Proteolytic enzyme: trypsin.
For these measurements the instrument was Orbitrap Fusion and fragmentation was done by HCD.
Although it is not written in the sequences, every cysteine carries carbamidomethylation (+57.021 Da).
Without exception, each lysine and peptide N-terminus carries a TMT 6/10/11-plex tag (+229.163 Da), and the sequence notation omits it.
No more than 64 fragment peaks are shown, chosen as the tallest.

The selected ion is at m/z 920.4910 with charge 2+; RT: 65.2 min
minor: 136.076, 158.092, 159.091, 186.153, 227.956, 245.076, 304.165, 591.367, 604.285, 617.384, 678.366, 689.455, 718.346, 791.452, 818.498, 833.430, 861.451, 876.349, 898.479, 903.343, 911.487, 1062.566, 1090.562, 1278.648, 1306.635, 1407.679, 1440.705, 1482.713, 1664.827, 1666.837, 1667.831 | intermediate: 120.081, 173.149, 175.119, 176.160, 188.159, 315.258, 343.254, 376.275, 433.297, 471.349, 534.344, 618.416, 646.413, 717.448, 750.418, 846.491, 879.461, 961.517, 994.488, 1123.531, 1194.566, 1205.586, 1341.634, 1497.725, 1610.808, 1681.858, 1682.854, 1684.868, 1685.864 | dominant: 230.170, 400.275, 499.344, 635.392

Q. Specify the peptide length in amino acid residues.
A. 13 amino acid residues.

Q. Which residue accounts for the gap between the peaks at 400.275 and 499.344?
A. Between the peaks lies a gap of 99.069, matching valine (V), for which the residue mass is 99.068.

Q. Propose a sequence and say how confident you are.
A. IGVFAEDEDTTGK, very strong, 99%

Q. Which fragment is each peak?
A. 120.08: imm F | 230.17: whole tag | 245.08: ED internal | 304.17: GVF internal | 315.26: a(1) | 343.25: b(1) | 376.28: y(1) | 400.28: b(2) | 433.30: y(2) | 471.35: a(3) | 499.34: b(3) | 534.34: y(3) | 617.38: y(4)-H2O | 618.42: a(4) | 635.39: y(4) | 646.41: b(4) | 689.46: a(5) | 717.45: b(5) | 750.42: y(5) | 818.50: a(6) | 846.49: b(6) | 861.45: y(6)-H2O | 879.46: y(6) | 911.49: parent-H2O++ | 961.52: b(7) | 994.49: y(7) | 1062.57: a(8) | 1090.56: b(8) | 1123.53: y(8) | 1194.57: y(9) | 1205.59: b(9) | 1278.65: a(10) | 1306.64: b(10) | 1341.63: y(10) | 1407.68: b(11) | 1440.71: y(11) | 1497.73: y(12)

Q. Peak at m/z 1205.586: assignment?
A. The peak at m/z 1205.586 comes from b(9), that is, the first 9 residues (IGVFAEDED), charge 1+.